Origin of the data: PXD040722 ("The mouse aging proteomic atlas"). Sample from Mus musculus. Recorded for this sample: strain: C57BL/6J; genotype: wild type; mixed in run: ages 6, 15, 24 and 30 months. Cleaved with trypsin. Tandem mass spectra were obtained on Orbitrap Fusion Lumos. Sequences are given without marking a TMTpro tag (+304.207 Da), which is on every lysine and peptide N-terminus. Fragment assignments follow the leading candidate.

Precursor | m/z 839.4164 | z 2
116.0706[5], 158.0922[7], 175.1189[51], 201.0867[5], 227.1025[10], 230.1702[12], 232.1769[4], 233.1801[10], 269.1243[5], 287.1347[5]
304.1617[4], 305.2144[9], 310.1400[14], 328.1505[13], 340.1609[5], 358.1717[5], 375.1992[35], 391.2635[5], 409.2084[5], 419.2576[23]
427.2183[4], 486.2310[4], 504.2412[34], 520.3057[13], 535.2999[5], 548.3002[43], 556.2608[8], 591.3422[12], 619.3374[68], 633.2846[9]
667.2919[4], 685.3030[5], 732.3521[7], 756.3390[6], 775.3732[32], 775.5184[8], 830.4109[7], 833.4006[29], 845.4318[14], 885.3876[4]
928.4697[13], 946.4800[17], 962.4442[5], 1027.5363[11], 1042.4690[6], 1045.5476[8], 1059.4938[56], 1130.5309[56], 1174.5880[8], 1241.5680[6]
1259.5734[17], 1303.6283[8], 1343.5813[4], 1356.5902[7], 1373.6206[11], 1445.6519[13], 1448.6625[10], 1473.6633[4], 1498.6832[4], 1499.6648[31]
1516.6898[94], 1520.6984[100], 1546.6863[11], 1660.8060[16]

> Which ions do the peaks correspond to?
175.1189 → y1
304.1617 → y2
375.1992 → y3
504.2412 → y4
633.2846 → y5
732.3521 → y6
833.4006 → y7
962.4442 → y8
1059.4938 → y9
1130.5309 → y10
1259.5734 → y11
419.2576 → b1
548.3002 → b2
619.3374 → b3
845.4318 → b5
946.4800 → b6
1045.5476 → b7
1174.5880 → b8
1303.6283 → b9
158.0922 → y1-NH3
287.1347 → y2-NH3
358.1717 → y3-NH3
486.2310 → y4-H2O
1042.4690 → y9-NH3
1241.5680 → y11-H2O
928.4697 → b6-H2O
1027.5363 → b7-H2O
391.2635 → a1
520.3057 → a2
591.3422 → a3
830.4109 → parent-H2O^2+
201.0867 → int EA
227.1025 → int PE
310.1400 → int PET-H2O
328.1505 → int PET
427.2183 → int PETV
556.2608 → int PETVE
685.3030 → int PETVEE
305.2144 → intact tag

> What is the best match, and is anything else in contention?
NEAPETVEEAER [confident, 99%]

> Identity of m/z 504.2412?
The ion at m/z 504.2412 is y4, corresponding to the last 4 residues (EAER), charge 1+.

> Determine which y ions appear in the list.
y1, y2, y3, y4, y5, y6, y7, y8, y9, y10 and y11.

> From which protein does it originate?
Interferon-induced very large GTPase 1 (Gvin1, Q80SU7), residues 660 to 671.

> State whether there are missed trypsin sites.
No, none.